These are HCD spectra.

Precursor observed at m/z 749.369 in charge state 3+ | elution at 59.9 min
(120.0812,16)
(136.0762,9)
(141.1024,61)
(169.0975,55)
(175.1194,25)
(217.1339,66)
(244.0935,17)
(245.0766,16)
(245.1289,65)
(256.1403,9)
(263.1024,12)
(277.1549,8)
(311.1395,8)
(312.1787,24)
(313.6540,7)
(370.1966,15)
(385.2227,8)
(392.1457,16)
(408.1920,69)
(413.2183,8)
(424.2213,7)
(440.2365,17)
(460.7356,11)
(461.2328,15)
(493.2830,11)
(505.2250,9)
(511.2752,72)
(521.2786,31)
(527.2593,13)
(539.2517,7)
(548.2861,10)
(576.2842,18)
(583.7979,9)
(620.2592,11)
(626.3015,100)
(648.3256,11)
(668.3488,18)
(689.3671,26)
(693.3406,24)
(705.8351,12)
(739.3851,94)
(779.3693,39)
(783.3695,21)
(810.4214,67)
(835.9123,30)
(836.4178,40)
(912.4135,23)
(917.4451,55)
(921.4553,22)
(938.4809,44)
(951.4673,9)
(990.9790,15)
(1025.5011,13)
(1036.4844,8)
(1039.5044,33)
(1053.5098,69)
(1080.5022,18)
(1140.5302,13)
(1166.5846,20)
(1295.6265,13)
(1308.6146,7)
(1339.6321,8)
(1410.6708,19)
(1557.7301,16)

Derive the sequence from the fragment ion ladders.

The precursor appears at m/z 749.369 with charge 3+; its neutral mass is 2245.085 Da.

Reading the y ions from the C-terminus, with water plus a proton (19.018) as the start:
y1 175.1194: +156.1016 = R
y2 312.1787: +137.0593 = H
y3 440.2365: +128.0578 = Q
y4 511.2752: +71.0387 = A
y5 626.3015: +115.0263 = D
y6 739.3851: +113.0836 = L/I
y7 810.4214: +71.0363 = A
y8 938.4809: +128.0595 = Q
y9 1053.5098: +115.0289 = D
y10 1166.5846: +113.0748 = L/I
y11 1295.6265: +129.0419 = E
y12 1410.6708: +115.0443 = D
y13 1557.7301: +147.0593 = F
Mass difference, last y ion to MH+: 688.36 = residues not identified by this step

From a start of one proton (1.007), the b ions read from the N-terminal end:
b2 169.0975: +168.0902 = a gap that fits A + P (order open)
b4 413.2183: +244.1208 = a gap that fits F + P, or L/I + M (order open)
b5 576.2842: +163.0659 = Y
b6 689.3671: +113.0829 = L/I
b8 951.4673: +262.1002 = a gap that fits D + F, or M + M (order open)
b9 1080.5022: +129.0349 = E
b11 1308.6146: +228.1124 = a gap that fits D + L/I, or E + V, or M + P (order open)

From these steps alone: <gap 168.0902><gap 244.1208>YLFDELDQALDAQHR. Read L as L or I.

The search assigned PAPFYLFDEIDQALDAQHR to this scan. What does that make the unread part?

168.0902 Da is PA, whose residues add up to 168.090.
244.1208 Da is PF, whose residues add up to 244.121.
Its calculated mass is 2245.080 Da, and the precursor gives 2245.085.

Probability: 99%
Interpreted peaks: {"626.3015": "y5+", "739.3851": "y6+", "511.2752": "y4+", "1053.5098": "y9+", "408.1920": "int. PFY", "810.4214": "y7+", "217.1339": "int. PF-CO", "245.1289": "int. PF", "141.1024": "a2+", "169.0975": "b2+", "917.4451": "y15++", "938.4809": "y8+", "836.4178": "y14++ isotope", "779.3693": "y13++", "1039.5044": "y17++", "521.2786": "int. PFYL", "835.9123": "y14++", "689.3671": "b6+", "175.1194": "y1+", "312.1787": "y2+", "693.3406": "y17+++", "921.4553": "y8-NH3+", "783.3695": "int. PFYLFD", "1166.5846": "y10+", "1410.6708": "y12+", "576.2842": "b5+", "668.3488": "int. PFYLF", "1080.5022": "b9+", "244.0935": "int. DQ", "440.2365": "y3+", "1557.7301": "y13+", "120.0812": "imm F", "245.0766": "int. DE", "392.1457": "int. FDE", "990.9790": "y16++", "461.2328": "y8-NH3++", "370.1966": "y6++", "527.2593": "y9++", "1295.6265": "y11+", "263.1024": "int. FD", "705.8351": "y12++", "648.3256": "y11++", "460.7356": "y8-H2O++", "548.2861": "a5+", "256.1403": "y4++", "136.0762": "imm Y", "583.7979": "y10++", "951.4673": "b8+", "385.2227": "a4+", "277.1549": "int. YL", "1036.4844": "b18++", "413.2183": "b4+", "311.1395": "int. FY", "1308.6146": "b11+", "313.6540": "y5++", "424.2213": "int. FYL", "539.2517": "int. YLFD"}